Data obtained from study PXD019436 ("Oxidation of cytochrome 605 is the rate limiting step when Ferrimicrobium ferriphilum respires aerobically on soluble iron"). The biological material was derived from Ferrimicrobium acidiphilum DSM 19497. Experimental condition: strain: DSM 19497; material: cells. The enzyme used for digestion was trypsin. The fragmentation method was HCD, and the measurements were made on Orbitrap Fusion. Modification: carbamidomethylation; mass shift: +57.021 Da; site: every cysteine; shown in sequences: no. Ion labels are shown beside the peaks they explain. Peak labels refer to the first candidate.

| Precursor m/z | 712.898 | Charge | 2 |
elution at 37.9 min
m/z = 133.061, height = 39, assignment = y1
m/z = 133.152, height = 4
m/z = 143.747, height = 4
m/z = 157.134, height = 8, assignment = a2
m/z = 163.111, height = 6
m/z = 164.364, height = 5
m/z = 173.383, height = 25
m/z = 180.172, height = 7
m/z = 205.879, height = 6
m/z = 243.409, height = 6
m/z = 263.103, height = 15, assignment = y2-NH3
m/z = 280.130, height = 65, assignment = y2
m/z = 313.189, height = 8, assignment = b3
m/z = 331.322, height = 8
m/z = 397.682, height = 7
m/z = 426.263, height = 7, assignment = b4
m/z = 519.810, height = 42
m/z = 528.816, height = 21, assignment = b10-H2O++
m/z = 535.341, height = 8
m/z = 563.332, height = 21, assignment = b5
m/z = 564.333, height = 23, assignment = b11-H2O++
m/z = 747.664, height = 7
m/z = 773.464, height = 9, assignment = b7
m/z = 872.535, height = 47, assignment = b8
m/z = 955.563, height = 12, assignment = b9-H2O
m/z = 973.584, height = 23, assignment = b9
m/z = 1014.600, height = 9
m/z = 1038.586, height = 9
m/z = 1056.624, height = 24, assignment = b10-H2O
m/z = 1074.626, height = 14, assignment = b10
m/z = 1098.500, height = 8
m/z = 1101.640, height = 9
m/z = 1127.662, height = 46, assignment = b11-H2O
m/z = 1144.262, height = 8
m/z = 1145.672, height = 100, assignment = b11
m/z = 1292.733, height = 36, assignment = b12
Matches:
* AIQIHPLVTTAFN | 0.99
Molecular formula: C66H105N17O18 | Matched intensity: 74% | Cleavages seen: 9 of 12 | Taxon: Ferrimicrobium acidiphilum | Neutral mass: 1423.781 Da